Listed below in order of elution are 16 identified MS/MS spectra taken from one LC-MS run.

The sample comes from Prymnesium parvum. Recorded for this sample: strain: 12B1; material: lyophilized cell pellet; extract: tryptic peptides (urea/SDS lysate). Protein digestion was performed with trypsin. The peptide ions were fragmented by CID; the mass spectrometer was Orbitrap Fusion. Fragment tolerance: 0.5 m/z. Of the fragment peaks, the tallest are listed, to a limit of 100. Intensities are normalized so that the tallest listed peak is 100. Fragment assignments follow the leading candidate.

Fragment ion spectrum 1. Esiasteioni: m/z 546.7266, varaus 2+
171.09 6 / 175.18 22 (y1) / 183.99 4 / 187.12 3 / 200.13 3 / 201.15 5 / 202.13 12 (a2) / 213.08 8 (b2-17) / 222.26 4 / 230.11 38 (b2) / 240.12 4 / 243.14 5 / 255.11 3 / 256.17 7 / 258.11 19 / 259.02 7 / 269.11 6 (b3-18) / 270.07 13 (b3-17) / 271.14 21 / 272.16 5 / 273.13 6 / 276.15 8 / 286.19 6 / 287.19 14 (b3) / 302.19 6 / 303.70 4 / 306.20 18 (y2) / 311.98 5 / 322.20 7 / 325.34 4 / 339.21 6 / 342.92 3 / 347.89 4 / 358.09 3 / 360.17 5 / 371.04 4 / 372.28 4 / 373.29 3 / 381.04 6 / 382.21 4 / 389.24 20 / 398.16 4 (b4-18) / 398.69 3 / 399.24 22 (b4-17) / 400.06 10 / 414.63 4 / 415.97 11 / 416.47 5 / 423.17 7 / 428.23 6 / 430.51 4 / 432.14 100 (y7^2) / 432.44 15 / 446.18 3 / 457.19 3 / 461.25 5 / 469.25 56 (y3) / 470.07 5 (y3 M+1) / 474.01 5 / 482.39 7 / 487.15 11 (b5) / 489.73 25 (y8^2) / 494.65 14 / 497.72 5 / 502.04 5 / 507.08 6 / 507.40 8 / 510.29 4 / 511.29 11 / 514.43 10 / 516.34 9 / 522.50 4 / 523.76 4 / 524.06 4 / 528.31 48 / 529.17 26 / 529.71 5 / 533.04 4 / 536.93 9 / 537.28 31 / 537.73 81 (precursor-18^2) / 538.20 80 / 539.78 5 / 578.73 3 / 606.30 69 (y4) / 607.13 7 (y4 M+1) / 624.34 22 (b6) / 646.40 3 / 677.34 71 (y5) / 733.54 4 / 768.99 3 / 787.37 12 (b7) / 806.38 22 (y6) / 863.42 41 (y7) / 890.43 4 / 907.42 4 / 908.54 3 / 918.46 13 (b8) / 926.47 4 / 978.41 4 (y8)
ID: NDGEAHYMR [0.99]
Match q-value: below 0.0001

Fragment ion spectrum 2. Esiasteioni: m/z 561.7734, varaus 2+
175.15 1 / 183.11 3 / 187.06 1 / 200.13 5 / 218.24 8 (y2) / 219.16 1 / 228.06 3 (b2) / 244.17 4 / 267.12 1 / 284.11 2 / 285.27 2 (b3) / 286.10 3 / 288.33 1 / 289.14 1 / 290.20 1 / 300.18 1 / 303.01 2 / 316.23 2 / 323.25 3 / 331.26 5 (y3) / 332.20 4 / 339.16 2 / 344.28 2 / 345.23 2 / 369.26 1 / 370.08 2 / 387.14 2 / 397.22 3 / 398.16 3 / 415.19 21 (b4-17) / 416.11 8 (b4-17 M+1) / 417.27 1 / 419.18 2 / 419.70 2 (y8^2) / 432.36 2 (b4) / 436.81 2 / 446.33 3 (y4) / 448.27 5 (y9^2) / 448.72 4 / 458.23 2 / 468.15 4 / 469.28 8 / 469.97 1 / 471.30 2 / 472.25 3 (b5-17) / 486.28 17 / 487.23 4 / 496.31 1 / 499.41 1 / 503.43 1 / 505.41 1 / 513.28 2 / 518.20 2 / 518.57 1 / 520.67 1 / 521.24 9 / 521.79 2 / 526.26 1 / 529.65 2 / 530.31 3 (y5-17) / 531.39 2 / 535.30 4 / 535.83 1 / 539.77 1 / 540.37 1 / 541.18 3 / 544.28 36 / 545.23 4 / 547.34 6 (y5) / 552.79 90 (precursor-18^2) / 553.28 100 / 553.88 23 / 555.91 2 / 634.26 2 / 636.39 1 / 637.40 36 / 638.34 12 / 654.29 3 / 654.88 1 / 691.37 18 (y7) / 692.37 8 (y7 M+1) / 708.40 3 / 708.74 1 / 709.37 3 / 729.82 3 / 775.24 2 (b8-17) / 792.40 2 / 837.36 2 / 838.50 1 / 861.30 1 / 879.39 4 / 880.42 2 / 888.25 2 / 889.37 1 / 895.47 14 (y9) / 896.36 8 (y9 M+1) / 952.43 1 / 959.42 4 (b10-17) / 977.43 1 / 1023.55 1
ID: QVGM[+15.9949]GSTDIAK [0.99]
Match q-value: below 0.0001

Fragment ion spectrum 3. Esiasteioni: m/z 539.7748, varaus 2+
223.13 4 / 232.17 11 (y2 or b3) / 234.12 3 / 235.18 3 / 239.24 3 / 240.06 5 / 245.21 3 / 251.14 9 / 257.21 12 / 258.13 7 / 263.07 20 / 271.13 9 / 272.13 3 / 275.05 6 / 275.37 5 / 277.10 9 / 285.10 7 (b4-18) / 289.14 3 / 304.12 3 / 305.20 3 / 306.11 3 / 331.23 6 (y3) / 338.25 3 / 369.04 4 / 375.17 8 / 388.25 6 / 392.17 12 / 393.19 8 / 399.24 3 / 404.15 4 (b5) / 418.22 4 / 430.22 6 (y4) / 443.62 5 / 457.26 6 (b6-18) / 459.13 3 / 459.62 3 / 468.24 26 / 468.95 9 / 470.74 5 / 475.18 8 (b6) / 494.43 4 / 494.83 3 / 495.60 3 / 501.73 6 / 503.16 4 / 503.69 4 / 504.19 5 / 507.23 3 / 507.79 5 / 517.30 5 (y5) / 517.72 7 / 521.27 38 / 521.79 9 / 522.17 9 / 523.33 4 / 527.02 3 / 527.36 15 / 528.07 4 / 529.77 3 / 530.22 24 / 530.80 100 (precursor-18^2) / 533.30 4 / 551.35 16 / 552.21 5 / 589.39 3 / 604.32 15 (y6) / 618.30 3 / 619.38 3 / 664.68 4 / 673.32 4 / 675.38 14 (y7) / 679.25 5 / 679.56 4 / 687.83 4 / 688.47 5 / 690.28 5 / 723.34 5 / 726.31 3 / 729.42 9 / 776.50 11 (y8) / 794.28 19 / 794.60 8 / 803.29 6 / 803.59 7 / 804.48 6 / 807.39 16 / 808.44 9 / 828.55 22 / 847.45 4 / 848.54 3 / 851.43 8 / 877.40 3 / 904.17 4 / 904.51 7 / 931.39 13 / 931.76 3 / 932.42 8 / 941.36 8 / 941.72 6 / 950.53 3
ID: SSGATASSVVGR [0.99]
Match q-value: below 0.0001

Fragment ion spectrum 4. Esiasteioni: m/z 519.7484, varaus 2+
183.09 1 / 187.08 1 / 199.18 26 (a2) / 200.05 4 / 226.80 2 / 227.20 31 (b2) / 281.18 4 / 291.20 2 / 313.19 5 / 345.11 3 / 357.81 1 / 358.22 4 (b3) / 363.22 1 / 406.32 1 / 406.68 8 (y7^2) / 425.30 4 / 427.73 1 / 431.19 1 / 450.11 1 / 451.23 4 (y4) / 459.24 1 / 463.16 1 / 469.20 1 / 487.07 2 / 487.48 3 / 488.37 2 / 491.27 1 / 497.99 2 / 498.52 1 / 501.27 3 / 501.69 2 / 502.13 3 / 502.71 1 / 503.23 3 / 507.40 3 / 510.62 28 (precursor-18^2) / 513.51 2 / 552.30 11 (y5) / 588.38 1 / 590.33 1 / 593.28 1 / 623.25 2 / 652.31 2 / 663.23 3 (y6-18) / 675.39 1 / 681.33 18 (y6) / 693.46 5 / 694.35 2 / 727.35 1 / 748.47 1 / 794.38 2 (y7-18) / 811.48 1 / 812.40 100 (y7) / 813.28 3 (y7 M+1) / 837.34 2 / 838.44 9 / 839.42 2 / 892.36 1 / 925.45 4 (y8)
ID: LLMETC[+57.0215]GSK [0.99]
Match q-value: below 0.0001

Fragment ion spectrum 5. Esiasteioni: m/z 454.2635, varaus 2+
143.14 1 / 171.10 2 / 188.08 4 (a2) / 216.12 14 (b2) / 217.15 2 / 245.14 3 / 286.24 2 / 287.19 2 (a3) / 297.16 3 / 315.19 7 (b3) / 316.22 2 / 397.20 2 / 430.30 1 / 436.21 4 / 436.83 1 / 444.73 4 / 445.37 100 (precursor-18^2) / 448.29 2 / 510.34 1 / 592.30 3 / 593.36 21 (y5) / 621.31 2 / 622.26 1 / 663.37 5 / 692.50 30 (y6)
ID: NTVYIVAK [0.99]
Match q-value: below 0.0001

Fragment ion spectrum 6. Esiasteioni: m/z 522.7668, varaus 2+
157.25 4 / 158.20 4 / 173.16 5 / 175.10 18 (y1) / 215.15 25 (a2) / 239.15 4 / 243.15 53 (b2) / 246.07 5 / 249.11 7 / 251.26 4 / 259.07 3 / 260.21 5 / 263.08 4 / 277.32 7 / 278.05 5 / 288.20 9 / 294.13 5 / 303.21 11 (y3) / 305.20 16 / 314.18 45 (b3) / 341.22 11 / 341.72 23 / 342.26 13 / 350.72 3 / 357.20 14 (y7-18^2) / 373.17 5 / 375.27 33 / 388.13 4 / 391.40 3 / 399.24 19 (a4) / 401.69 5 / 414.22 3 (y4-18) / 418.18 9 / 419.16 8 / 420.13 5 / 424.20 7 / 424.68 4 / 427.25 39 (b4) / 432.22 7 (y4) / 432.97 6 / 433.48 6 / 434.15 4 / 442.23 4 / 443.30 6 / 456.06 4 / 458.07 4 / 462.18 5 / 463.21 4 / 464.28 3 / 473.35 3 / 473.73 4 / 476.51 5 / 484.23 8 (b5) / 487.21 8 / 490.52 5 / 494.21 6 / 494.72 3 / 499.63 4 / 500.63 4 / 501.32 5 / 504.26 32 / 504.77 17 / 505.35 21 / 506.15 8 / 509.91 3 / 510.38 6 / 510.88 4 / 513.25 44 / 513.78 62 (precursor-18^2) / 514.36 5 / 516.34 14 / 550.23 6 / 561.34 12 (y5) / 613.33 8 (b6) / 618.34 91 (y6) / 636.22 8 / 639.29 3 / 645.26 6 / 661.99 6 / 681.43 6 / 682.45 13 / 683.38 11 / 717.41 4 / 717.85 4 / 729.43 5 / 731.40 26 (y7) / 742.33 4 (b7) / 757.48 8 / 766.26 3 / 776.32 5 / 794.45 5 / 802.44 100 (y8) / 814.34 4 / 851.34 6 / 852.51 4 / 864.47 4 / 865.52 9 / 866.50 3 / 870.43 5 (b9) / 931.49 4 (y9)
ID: LEALGEEGAR [0.99]
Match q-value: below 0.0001

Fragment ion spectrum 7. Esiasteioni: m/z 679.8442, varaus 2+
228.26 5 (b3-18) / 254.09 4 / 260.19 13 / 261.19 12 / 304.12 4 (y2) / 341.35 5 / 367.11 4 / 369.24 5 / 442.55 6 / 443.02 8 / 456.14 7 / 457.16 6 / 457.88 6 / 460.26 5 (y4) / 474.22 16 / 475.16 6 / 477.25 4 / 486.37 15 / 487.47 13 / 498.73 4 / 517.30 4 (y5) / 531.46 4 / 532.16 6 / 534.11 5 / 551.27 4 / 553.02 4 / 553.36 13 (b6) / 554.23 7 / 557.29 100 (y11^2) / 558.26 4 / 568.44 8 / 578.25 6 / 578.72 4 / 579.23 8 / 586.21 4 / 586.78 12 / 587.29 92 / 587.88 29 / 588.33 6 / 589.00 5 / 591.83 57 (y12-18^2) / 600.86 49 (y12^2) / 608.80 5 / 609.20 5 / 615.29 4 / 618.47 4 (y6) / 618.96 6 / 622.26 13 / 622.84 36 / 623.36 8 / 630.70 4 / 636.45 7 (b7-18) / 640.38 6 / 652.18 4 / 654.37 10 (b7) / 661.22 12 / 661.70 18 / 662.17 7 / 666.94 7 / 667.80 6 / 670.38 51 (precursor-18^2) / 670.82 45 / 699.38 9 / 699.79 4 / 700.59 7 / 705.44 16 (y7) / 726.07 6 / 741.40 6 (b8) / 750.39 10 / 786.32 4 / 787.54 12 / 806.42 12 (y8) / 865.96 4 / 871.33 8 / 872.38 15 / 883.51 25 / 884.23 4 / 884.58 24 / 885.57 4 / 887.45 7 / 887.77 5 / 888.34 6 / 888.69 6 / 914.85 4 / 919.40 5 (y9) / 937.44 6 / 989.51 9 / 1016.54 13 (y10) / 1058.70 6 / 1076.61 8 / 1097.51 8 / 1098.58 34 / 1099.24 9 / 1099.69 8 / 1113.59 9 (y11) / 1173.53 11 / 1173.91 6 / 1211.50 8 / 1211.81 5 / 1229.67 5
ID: ASSPPLTSTGGVER [0.99]
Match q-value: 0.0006

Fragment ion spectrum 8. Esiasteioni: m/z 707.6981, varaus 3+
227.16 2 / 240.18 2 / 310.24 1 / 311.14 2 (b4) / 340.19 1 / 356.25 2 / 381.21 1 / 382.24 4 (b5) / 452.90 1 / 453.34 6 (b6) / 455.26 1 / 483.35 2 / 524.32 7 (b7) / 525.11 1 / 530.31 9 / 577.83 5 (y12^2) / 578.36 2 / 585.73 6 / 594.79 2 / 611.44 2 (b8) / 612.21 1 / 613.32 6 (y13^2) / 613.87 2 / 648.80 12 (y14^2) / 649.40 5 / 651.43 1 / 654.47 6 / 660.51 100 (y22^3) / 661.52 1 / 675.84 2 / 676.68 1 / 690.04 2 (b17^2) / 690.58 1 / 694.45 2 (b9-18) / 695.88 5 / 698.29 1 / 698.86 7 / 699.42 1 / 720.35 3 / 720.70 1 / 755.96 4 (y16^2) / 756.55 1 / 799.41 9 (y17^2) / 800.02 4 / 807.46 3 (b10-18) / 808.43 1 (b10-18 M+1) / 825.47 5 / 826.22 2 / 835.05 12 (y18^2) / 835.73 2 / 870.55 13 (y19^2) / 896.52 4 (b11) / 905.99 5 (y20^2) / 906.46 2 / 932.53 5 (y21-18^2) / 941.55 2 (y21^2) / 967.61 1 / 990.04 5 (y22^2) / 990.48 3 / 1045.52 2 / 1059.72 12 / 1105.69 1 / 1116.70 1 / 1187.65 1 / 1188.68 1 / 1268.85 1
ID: AAPAAAASTLAAPTGGVSAEHATK [0.90]
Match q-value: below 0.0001

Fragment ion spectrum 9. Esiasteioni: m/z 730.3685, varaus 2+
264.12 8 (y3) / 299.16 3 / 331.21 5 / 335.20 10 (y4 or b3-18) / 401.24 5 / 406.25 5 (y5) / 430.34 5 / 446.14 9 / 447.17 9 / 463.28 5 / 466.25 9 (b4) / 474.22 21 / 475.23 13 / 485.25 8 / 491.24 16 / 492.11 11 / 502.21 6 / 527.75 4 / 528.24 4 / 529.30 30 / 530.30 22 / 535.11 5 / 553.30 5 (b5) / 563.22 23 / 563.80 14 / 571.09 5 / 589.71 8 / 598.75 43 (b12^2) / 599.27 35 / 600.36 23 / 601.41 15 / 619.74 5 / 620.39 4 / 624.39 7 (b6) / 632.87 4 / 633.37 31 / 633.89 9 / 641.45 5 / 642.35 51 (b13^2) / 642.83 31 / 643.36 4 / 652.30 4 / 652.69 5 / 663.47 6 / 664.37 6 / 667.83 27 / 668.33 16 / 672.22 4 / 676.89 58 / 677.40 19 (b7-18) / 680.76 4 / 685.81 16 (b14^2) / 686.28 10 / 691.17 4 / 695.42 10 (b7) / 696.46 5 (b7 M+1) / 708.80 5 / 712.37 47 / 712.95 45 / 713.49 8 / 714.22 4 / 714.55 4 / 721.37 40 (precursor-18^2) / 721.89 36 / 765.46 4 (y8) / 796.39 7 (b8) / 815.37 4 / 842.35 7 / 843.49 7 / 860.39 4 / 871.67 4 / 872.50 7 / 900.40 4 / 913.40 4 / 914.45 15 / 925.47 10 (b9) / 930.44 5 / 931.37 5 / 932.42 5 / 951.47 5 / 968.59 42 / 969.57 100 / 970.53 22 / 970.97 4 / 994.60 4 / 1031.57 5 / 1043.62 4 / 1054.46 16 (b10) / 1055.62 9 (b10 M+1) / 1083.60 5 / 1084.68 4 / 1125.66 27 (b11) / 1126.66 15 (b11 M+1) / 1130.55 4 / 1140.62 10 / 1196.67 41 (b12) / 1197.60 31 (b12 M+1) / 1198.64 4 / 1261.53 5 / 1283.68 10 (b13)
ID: RPVLSAATEEAASSA [0.95]
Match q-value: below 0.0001

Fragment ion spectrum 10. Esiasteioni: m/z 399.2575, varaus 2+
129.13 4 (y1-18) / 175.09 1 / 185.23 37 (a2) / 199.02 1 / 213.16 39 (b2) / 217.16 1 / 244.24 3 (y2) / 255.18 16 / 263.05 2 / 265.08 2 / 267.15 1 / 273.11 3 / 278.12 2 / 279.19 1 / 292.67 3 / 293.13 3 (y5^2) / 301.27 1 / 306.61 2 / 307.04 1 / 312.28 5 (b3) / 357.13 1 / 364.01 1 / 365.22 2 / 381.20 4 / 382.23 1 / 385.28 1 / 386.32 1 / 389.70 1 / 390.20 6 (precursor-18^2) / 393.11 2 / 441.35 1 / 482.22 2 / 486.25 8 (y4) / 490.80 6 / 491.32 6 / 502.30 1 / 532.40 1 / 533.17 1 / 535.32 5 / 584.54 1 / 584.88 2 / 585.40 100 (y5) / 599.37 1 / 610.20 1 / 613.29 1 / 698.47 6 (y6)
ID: VLVEIPK [0.99]
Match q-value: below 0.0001

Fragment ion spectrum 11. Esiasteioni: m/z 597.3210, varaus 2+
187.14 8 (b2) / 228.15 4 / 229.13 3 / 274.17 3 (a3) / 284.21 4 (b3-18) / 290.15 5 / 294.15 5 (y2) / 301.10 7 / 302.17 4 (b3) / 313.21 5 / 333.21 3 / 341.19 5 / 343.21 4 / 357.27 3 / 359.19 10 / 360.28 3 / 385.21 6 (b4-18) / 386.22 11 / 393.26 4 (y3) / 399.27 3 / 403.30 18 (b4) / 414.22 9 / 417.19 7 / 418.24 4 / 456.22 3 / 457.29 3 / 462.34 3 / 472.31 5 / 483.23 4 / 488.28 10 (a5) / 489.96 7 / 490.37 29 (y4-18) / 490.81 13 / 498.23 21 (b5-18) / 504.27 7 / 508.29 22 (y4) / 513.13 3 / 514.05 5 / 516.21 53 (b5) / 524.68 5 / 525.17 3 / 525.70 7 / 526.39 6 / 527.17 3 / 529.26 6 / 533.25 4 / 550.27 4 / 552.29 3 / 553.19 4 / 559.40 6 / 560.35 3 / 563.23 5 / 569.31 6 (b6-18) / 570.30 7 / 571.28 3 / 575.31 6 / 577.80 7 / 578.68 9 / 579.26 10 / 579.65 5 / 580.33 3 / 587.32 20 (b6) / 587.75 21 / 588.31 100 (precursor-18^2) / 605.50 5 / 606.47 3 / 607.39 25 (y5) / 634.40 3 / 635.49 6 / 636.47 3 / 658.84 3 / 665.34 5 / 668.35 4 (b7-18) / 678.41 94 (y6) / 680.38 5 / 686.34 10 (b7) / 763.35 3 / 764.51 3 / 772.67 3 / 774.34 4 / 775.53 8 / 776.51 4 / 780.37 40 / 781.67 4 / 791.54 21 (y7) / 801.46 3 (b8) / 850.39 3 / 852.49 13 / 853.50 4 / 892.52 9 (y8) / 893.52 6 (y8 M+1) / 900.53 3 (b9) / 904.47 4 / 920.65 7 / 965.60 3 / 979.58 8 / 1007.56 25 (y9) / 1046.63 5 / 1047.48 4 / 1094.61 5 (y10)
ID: VSDTIAVDVFK [0.99]
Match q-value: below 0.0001

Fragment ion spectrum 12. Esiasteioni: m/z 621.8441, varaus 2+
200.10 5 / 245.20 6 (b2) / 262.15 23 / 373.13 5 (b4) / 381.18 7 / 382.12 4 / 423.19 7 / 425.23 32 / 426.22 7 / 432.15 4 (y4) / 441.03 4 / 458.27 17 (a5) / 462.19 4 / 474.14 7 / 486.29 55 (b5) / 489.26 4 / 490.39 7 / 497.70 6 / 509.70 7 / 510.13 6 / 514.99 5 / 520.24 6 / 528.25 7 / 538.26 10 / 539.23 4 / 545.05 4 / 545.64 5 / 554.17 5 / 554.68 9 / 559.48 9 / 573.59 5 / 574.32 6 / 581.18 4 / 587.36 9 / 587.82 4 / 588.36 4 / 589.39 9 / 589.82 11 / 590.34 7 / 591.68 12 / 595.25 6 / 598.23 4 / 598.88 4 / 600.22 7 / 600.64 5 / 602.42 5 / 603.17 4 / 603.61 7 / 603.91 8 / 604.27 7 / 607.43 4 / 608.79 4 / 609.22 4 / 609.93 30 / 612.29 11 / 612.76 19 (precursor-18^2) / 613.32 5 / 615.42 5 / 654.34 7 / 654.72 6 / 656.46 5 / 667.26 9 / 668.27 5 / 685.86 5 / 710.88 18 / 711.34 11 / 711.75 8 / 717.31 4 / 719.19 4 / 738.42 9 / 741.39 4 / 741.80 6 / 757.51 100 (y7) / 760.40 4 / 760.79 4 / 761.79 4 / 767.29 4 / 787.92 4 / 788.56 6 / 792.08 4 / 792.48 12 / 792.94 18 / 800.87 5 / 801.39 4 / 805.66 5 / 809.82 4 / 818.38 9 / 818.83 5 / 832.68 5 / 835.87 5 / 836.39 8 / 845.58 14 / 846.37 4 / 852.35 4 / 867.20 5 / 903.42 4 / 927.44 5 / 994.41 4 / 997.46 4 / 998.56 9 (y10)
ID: MLAGIPLDSGIR [0.85]
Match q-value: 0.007

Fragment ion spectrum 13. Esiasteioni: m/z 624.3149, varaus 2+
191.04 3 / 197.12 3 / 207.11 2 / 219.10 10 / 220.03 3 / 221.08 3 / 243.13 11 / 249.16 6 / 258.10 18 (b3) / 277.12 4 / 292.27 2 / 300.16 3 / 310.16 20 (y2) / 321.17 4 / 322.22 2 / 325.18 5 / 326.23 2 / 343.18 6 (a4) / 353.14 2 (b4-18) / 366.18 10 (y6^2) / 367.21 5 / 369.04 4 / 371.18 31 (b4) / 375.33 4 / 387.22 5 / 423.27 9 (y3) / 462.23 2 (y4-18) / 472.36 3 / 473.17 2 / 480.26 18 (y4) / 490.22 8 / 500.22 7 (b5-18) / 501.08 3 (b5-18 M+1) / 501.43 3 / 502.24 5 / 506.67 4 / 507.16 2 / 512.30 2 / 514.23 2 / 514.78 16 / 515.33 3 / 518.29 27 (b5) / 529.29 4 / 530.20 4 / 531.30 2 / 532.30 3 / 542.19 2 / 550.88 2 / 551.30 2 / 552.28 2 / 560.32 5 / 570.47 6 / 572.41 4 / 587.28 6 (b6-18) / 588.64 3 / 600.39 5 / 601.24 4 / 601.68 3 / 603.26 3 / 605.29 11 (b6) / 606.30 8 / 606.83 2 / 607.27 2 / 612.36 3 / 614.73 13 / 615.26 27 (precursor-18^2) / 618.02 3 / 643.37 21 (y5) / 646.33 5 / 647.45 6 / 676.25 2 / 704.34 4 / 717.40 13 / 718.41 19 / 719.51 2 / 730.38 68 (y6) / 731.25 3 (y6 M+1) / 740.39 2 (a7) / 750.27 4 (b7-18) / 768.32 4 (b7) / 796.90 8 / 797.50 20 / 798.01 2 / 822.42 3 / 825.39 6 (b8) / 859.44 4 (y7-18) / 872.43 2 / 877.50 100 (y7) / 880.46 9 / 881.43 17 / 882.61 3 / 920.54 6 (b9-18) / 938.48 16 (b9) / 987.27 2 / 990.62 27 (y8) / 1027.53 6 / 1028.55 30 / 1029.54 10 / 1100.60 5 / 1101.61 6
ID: AGELFSYGIYK [0.99]
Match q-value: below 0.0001

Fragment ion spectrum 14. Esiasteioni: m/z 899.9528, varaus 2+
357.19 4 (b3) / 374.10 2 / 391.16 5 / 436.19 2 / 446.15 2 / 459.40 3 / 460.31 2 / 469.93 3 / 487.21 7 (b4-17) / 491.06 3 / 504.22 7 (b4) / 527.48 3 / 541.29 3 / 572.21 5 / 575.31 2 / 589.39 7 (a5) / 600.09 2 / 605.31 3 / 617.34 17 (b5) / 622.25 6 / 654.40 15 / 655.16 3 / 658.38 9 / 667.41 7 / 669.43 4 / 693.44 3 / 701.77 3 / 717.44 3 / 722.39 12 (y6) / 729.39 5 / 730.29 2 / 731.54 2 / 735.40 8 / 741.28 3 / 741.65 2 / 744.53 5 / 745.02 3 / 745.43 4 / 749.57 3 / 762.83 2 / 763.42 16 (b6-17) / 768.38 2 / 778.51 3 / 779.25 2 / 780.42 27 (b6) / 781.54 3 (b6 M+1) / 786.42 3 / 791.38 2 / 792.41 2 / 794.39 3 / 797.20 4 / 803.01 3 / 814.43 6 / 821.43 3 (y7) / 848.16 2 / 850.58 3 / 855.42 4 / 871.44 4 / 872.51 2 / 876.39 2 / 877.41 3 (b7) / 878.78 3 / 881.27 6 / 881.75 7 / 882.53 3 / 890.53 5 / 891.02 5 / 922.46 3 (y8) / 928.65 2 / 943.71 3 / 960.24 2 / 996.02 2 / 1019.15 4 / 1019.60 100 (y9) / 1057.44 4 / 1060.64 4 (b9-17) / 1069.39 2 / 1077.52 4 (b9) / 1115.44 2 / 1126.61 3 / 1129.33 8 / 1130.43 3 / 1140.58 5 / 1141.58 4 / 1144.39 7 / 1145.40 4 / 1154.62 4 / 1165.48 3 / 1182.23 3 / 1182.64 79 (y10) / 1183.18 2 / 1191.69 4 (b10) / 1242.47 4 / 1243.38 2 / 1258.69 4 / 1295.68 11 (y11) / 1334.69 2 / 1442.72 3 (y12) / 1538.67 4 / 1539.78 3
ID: LNEFIYPTVNNGVYR [0.99]
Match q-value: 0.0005

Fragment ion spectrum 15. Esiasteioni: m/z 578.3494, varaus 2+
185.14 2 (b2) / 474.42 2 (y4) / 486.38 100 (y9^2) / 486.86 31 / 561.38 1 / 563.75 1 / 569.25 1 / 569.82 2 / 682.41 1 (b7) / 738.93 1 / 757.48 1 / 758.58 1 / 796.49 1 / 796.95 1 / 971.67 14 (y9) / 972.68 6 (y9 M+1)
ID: AIPAELSTILK [0.90]
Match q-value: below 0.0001

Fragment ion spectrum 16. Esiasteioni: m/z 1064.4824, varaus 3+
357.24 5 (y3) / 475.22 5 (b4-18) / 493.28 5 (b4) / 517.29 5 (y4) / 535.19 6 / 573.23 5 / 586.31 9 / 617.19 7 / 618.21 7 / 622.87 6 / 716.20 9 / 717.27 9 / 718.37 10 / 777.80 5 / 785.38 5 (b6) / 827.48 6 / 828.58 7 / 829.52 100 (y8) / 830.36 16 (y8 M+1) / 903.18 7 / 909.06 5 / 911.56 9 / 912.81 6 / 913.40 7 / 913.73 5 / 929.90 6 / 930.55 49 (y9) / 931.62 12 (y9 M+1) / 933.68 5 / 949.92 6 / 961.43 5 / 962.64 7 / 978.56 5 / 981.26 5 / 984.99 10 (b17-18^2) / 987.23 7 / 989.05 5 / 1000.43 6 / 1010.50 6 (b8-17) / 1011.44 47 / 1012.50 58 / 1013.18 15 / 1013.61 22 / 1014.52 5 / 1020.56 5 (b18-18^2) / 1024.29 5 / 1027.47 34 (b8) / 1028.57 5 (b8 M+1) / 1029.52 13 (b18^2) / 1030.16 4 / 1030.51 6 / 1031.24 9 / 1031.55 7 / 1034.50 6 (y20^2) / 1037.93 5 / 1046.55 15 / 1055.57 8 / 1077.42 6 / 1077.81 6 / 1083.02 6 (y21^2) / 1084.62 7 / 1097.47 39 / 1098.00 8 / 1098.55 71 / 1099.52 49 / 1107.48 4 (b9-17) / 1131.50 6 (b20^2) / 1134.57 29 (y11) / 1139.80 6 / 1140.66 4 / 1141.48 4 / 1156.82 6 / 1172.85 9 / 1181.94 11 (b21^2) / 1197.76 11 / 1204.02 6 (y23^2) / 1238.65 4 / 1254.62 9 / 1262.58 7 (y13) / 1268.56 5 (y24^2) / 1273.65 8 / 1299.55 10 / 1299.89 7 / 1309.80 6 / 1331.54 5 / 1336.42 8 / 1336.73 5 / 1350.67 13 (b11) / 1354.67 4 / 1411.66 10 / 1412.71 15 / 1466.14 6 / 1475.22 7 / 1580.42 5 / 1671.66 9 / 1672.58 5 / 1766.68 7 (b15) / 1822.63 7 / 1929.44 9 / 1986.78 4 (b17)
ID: EYTVYENQPIIDDDAYGAGFTPSGAC[+57.0215]IPK [0.99]
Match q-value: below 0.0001